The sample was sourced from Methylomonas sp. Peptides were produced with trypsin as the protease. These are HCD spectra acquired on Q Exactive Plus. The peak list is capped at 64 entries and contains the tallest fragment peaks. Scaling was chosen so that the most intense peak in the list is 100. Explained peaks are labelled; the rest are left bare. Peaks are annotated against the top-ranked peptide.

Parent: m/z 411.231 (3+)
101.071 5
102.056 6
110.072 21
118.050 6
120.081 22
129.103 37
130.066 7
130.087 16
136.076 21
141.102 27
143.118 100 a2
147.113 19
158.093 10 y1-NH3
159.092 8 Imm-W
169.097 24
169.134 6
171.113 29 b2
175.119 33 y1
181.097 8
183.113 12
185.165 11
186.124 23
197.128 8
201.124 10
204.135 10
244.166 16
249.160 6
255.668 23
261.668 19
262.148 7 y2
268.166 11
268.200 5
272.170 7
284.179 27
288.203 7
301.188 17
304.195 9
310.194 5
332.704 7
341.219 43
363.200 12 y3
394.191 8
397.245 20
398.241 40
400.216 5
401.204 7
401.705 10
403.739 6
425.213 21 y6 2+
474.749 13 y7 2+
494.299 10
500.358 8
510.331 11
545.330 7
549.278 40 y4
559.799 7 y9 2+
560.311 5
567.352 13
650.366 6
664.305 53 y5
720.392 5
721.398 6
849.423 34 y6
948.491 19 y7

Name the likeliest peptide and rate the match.
LGIVK[Carbamidomethyl]DWTSR, probability 90%

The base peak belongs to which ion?
Ion a2 is the peak at m/z 143.118: the first 2 residues (LG), charge 1+, minus CO.

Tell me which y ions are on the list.
y1, y2, y3, y4, y5, y6, y7 and y9.